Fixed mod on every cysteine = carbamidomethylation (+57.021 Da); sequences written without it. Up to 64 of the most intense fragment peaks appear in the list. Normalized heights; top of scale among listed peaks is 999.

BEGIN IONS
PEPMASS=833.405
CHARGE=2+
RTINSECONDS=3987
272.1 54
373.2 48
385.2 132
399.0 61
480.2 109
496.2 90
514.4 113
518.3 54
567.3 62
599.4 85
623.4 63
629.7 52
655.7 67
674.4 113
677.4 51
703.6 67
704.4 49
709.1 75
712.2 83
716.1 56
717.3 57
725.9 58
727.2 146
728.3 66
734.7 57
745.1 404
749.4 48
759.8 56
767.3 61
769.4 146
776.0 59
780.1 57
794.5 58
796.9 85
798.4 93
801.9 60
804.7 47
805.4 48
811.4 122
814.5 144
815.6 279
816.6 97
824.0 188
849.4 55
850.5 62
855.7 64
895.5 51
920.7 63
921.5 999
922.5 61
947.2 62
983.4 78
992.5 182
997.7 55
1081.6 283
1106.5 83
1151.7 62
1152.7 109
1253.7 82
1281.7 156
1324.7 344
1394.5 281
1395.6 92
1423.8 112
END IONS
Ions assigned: 272.1: y(2) +PR, 385.2: y(3) +L, 599.4: y(5) +DV, 921.5: y(8) +PPQ, 1081.6: y(9) +C, 1152.7: y(10) +A, 1324.7: y(12) +GD, 769.4: y(15)++ +AAA, 399.0: b(6), 514.4: b(7) +D, 745.1: b(9) +AC, 1281.7: b(14), 1394.5: b(15) +L, 496.2: b(7)-H2O, 567.3: b(8)-H2O, 717.3: a(9), 727.2: y(6) or b(9)-H2O, 922.5: y(8) iso1
Possible sequences:
  GAAAAGDACPPQDVLPR (99%)
Theoretical neutral mass: 1664.7941 Da
Matched intensity: 49%
Bond coverage: 9 of 16
Order not fixed by the main ion series: G1-A2, P10-Q12, D13-V14, P16-R17

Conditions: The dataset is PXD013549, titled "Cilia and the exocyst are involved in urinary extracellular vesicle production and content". The sample analysed here came from Canis lupus familiaris. EVs from conditioned medium isolated by differential ultracentrifugation (143,000 x g); reduced, alkylated, trypsin-digested with deoxycholate, Strata-X cleanup; nano-LC C18 5–50% acetonitrile gradient on Orbitrap Elite. Sample details: strain: MDCK; material: extracellular vesicles from conditioned medium; medium: MEM with 5% exosome-depleted FBS; extract: ultracentrifugation pellet, tryptic digest. Cleaved with trypsin. The measurements were made on LTQ Orbitrap Elite. Fragments were measured at unit resolution, so match them within 0.5 m/z.